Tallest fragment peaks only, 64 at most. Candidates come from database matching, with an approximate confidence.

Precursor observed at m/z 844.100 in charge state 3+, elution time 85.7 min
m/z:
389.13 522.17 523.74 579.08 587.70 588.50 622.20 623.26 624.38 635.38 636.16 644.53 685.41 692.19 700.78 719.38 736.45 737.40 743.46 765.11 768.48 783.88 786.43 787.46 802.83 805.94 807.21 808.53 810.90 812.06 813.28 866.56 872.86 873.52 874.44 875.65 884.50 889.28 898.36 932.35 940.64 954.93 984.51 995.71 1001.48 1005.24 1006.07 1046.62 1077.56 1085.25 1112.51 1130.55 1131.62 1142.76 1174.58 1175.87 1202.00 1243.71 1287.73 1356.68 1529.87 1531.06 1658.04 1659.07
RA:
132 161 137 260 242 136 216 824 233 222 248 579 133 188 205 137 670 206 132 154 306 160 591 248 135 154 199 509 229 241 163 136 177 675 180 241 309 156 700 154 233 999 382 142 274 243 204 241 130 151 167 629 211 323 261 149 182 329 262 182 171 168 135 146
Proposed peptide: AVRFPNTPYQLLEQHITC[Carbamidomethyl]NTK - secure, 99%
Elemental formula: C112H176N32O33S | Theoretical neutral mass: 2529.2798 Da | Matched intensity: 71% | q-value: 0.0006 | Observed mass: 2529.278 Da
Peak identities:
- y4, 522.17
- b9 2+, 523.74
- b10-H2O 2+, 579.08
- b10 2+, 587.70
- y10 2+, 622.20
- y5, 623.26
- y5 13C, 624.38
- b11-H2O 2+, 635.38
- b11 2+, 644.53
- b6, 685.41
- b12 2+, 700.78
- y6-NH3, 719.38
- y6, 736.45
- y6 13C, 737.40
- b7-H2O, 768.48
- b7, 786.43
- b7 13C, 787.46
- b8-NH3, 866.56
- y14 2+, 872.86
- y7, 873.52
- y7 13C, 874.44
- b15 2+, 898.36
- b16 2+, 954.93
- y8-NH3, 984.51
- y8, 1001.48
- b17 2+, 1005.24
- b9, 1046.62
- b18 2+, 1085.25
- y9-H2O, 1112.51
- y9, 1130.55
- y9 13C, 1131.62
- b10, 1174.58
- y10, 1243.71
- b11, 1287.73
- y11, 1356.68
- b13, 1529.87
- b13 13C, 1531.06
- b14, 1658.04
- b14 13C, 1659.07

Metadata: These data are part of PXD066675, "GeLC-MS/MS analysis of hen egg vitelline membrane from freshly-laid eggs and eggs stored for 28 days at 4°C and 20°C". Sample organism: Gallus gallus. The sample: strain: Lohmann Tradition laying hens; material: egg vitelline membrane; time: 28 days storage; treatment: storage at 20 °C. Proteolysis was carried out with trypsin. The peptides were measured on LTQ Orbitrap Velos. MS2 resolution: low (0.5 m/z tolerance).